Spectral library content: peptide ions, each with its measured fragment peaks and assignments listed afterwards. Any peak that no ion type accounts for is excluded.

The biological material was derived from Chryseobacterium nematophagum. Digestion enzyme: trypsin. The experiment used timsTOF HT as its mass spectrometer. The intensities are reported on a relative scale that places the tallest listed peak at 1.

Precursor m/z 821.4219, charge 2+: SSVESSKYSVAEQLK
388.255|0.47 <y3>; 403.182|0.15 <b4>; 517.296|0.28 <y4>; 588.341|0.27 <y5>; 687.398|0.38 <y6>
691.823|0.20 <b13(2+)>; 705.336|0.35 <b7>; 774.441|0.33 <y7>; 812.415|0.27 <parent-H2O(2+)>; 812.922|0.39 <parent-NH3(2+)>
868.406|0.43 <b8>; 937.491|1.00 <y8>; 1054.499|0.15 <b10>; 1065.588|0.26 <y9>; 1152.632|0.25 <y10>
1239.666|0.98 <y11>; 1254.585|0.14 <b12>; 1368.707|0.83 <y12>; 1467.768|0.66 <y13>; 1554.808|0.28 <y14>
ID confidence: high